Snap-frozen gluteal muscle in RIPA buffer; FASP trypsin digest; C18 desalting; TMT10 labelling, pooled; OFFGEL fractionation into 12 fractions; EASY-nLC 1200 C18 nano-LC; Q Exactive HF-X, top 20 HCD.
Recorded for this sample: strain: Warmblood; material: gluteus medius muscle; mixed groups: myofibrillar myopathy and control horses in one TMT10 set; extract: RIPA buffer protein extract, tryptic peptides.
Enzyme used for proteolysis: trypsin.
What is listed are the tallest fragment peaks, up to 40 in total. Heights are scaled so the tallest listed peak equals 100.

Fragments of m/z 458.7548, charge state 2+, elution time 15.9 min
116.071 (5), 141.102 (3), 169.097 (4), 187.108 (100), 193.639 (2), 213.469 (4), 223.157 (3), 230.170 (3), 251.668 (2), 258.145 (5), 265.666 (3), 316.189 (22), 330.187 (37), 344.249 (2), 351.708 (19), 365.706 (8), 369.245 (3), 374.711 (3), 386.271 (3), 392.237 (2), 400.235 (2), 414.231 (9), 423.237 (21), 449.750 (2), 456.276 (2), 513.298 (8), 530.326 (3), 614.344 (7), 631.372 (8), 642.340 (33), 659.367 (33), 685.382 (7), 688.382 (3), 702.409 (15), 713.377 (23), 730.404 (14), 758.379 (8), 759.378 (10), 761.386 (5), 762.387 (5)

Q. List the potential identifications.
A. [TMT6plex]-RSGEAPA (firm)

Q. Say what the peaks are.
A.
y2 187.108
y3 258.145
b1 386.271
b3 530.326
b4 659.367
b4(2+) 330.187
b5 730.404
b5(2+) 365.706
b6(2+) 414.231
y2-H2O 169.097
b2-NH3 456.276
b3-NH3 513.298
b4-NH3 642.340
b5-NH3 713.377
a4 631.372
a5 702.409
prec-H2O(2+) 449.750
whole tag 230.170

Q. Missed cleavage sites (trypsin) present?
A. The chain stayed uncut after R1, which makes 1.

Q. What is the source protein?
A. ATP-dependent 6-phosphofructokinase, muscle type (PFKM, Q867C9), residues 774 to 780.

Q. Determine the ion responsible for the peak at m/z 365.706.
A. It is b5(2+) at m/z 365.706: the first 5 residues (RSGEA), charge 2+.

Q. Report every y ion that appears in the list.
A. y2 and y3.